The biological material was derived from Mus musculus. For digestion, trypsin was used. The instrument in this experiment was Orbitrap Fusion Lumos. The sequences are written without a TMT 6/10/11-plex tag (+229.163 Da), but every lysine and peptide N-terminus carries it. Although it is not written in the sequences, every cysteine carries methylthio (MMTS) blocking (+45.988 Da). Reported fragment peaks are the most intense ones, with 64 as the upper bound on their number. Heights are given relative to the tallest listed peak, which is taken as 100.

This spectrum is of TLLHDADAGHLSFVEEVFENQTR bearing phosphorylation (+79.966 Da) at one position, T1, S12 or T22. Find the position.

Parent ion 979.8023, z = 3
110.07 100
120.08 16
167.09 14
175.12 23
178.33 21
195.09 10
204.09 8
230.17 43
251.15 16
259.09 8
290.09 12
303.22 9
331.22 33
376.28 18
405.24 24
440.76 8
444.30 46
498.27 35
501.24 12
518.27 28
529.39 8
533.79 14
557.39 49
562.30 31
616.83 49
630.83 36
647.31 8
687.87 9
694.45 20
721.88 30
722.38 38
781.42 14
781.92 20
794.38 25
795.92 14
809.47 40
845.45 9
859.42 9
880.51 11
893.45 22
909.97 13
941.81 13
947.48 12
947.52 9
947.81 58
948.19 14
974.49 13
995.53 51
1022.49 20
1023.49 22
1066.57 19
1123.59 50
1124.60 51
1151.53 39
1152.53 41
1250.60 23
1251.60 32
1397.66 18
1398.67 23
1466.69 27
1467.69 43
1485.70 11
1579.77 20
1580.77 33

The site of modification is S12; the peptide is TLLHDADAGHLS(ph)FVEEVFENQTR. The site that agrees with y4 at 518.27, y6 at 794.38 and y9 at 1151.53 is S12 and not T22. S12 fits b3 at 557.39, b7 at 995.53 and b9 at 1123.59; the alternative, T1, fails to.

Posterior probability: 99%
Explained peaks: imm H 110.07 | b7 995.53 | b9 isotope 1124.60 | b9 1123.59 | b3 557.39 | b2 444.30 | y12-H3PO4 isotope 1467.69 | whole tag 230.17 | y9 isotope 1152.53 | b5 809.47 | y9 1151.53 | b12-H3PO4^2+ isotope 722.38 | b10^2+ 630.83 | b7^2+ 498.27 | b1 331.22 | y13-H3PO4 isotope 1580.77 | y10 isotope 1251.60 | b9^2+ 562.30 | b12-H3PO4^2+ 721.88 | y4 518.27 | y12-H3PO4 1466.69 | y6 794.38 | b5^2+ 405.24 | y1 175.12 | y10 1250.60 | y11 isotope 1398.67 | y8 isotope 1023.49 | y7 893.45 | y8 1022.49 | y13-H3PO4 1579.77 | b4 694.45 | b8 1066.57 | y11 1397.66 | int LH 251.15 | imm F 120.08 | int GH-CO 167.09 | b8^2+ 533.79 | y4-NH3 501.24 | b6 880.51 | int GH 195.09 | a1 303.22 | int EE 259.09 | b6^2+ 440.76 | a3 529.39 | y5 647.31